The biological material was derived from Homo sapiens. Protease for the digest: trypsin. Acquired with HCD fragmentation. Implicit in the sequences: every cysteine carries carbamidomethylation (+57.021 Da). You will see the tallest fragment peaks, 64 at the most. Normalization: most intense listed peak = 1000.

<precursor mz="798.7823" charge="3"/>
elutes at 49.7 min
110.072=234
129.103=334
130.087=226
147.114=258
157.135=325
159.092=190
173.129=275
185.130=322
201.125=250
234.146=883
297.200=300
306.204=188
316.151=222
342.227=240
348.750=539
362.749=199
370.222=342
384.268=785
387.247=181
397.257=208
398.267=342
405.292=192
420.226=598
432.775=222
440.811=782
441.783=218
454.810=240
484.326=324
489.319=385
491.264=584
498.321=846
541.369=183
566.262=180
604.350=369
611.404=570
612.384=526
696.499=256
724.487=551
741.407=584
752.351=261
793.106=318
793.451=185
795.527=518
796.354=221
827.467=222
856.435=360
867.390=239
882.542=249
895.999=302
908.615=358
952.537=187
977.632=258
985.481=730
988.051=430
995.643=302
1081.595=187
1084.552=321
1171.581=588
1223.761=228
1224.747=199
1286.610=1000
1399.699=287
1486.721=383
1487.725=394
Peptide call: RNVKLIALSIDSVEDHLAWSK
Conf.: 99%
Modified residues: none
Monoisotopic mass: 2393.3067 Da
Error: +7.7 ppm
Matched intensity: 76%
Fragment ions: 110.072 (imm H); 129.103 (y1-H2O); 130.087 (y1-NH3); 147.114 (y1); 157.135 (int. IA-CO); 159.092 (imm W); 173.129 (int. LS-CO); 185.130 (int. IA); 201.125 (int. LS); 234.146 (y2); 297.200 (b5-H2O 2+); 306.204 (b5 2+); 316.151 (int. SID); 342.227 (a3); 362.749 (b6 2+); 370.222 (b3); 398.267 (b7 2+); 420.226 (y3); 454.810 (b8 2+); 489.319 (b9-H2O 2+); 491.264 (y4); 498.321 (b4); 604.350 (y5); 611.404 (b5); 612.384 (b11 2+); 724.487 (b6); 741.407 (y6); 793.106 (precursor-NH3 3+); 795.527 (b7); 827.467 (b15 2+); 856.435 (y7); 895.999 (b16 2+); 908.615 (b8); 952.537 (b17 2+); 977.632 (b9-H2O); 985.481 (y8); 988.051 (b18 2+); 995.643 (b9); 1084.552 (y9); 1171.581 (y10); 1223.761 (b11); 1286.610 (y11); 1399.699 (y12); 1486.721 (y13); 1487.725 (y13 isotope)